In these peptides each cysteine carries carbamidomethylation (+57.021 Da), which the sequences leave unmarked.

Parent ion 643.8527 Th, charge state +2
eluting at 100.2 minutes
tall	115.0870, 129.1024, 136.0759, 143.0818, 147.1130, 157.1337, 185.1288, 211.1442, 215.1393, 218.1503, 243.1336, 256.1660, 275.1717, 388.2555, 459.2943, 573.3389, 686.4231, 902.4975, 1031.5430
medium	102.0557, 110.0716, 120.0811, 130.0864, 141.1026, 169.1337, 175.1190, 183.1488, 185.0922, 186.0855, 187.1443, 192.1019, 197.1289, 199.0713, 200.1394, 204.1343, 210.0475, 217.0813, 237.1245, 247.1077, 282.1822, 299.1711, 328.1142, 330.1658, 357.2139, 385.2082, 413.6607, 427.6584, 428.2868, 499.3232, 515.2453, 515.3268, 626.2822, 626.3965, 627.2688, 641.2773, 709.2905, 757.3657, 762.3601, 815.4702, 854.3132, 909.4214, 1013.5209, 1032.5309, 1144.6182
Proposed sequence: AALESELNAIGAK (prob. 0.99)
Molecular formula: C55H95N15O20
Source protein: Cytochrome b-c1 complex subunit 1, mitochondrial (ucr-1, P98080)
Location: 97-109
Protein's organism: Caenorhabditis elegans
Precursor neutral mass: 1285.691 Da
Cleavage: one end was not made by the enzyme
Order not shown by the fragments: none
Fragment assignments: 102.0557: Imm-E, 115.0870: a2+, 129.1024: y1-H2O+, 130.0864: y1-NH3+, 143.0818: b2+, 147.1130: y1+, 157.1337: internal AL-CO, 185.1288: internal AL, 199.0713: internal ES-H2O, 200.1394: y2-H2O+, 215.1393: internal LE-CO, 217.0813: internal ES, 218.1503: y2+, 243.1336: internal LE, 256.1660: b3+, 275.1717: y3+, 299.1711: internal LNA, 330.1658: internal LES, 357.2139: a4+, 385.2082: b4+, 388.2555: y4+, 459.2943: y5+, 573.3389: y6+, 686.4231: y7+, 815.4702: y8+, 902.4975: y9+, 1013.5209: y10-H2O+, 1031.5430: y10+, 1144.6182: y11+

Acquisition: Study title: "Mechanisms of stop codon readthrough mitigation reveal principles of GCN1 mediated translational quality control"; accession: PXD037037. Species listed for the study: Caenorhabditis elegans and Homo sapiens. The proteins had been digested by trypsin. Which instrument and fragmentation? Q Exactive HF and HCD.